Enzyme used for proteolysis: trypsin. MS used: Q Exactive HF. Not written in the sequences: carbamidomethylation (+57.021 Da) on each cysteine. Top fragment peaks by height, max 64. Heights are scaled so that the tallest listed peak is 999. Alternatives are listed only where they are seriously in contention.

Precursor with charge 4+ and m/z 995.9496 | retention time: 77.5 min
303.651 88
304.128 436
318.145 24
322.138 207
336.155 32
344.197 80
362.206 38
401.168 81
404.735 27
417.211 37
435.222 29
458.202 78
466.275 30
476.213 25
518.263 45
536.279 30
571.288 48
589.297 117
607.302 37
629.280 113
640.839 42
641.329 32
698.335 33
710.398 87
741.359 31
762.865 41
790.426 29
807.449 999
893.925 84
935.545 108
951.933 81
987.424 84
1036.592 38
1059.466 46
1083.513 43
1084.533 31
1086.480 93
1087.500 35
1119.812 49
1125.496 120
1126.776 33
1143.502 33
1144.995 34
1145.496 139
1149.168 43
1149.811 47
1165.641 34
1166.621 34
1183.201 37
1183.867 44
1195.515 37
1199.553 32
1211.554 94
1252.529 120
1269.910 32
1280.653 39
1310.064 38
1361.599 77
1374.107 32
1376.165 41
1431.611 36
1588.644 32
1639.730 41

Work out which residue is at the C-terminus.
Residue: arginine (R).

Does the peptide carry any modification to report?
No, nothing to report.

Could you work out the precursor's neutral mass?
Taking the proton mass 1.00728 off the m/z and then multiplying by 4 gives 3979.769 Da.

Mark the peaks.
466.275 [y3+ +YKR] | 710.398 [y5+ +PF] | 807.449 [y6+ +P] | 935.545 [y7+ +K] | 1036.592 [y8+ +T] | 1165.641 [y9+ +E] | 1280.653 [y10+ +D] | 640.839 [y10++] | 698.335 [y11++ +D] | 762.865 [y12++ +E] | 1639.730 [y13+ +D] | 893.925 [y14++ +F] | 1059.466 [y17++ +SED] | 1144.995 [y19++ +GN] | 1125.496 [y29+++] | 1149.168 [y30+++ +A] | 322.138 [b3+ +SSF] | 435.222 [b4+ +L] | 536.279 [b5+ +T] | 607.302 [b6+ +A] | 790.426 [y6-NH3+] | 304.128 [b3-H2O+] | 417.211 [b4-H2O+] | 518.263 [b5-H2O+] | 589.297 [b6-H2O+] | 344.197 [int(FLT-H2O)] | 362.206 [int(FLT)] | 401.168 [int(PTSD)] | 629.280 [int(PTSDLD)]

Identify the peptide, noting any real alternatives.
SSFLTAPTSDLDKDDVGNSEDFDEDDETKPPFYKR (high, 99%)

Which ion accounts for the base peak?
For m/z 807.449, the assignment is y6+: the last 6 residues (PPFYKR), charge 1+.

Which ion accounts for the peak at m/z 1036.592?
The ion observed at m/z 1036.592 is y8+. It represents the last 8 residues (TKPPFYKR), charge 1+.

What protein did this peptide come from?
Mid-cell-anchored protein Z (mapZ, A0AAX1JZV0), residues 164 to 198.

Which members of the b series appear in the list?
b3, b4, b5 and b6.